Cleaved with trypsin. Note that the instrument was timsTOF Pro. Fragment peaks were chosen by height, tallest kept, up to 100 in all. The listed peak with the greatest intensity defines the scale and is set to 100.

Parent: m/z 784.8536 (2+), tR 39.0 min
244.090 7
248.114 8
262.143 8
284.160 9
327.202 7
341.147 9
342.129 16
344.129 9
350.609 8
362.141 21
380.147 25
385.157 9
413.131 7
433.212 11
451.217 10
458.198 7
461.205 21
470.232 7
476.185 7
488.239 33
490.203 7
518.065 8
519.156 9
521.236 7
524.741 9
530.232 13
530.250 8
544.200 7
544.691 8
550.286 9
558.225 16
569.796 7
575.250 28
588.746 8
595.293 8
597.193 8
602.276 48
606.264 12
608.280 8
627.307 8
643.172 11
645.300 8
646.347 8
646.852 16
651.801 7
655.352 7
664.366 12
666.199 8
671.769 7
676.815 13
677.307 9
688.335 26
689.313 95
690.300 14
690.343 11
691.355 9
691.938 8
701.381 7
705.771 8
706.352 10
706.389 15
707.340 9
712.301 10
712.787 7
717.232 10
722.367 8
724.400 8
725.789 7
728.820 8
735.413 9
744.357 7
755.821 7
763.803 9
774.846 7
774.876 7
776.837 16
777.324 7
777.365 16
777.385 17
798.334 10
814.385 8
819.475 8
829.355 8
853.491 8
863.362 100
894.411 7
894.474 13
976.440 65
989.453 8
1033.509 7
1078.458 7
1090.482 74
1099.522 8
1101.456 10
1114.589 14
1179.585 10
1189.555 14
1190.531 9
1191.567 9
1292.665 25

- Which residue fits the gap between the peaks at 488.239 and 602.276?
  The residue mass of asparagine (N) is 114.043, which matches the gap of 114.037.

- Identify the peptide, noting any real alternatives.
  ESYVNLC[Propionamide]SNPEDK, very high, 99%

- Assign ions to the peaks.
  262.143 = y2; 488.239 = y4; 602.276 = y5; 689.313 = y6; 863.362 = y7; 976.440 = y8; 1090.482 = y9; 1189.555 = y10; 676.815 = y11(2+); 380.147 = b3; 706.352 = b6; 470.232 = y4-H2O; 362.141 = b3-H2O; 461.205 = b4-H2O; 575.250 = b5-H2O; 688.335 = b6-H2O; 327.202 = int(VNL); 341.147 = int(NPE); 342.129 = int(PED)

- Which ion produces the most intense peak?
  m/z 863.362 = y7; the last 7 residues (CSNPEDK), charge 1+.

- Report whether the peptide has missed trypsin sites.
  Missed sites: 0.

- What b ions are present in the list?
  b3 and b6.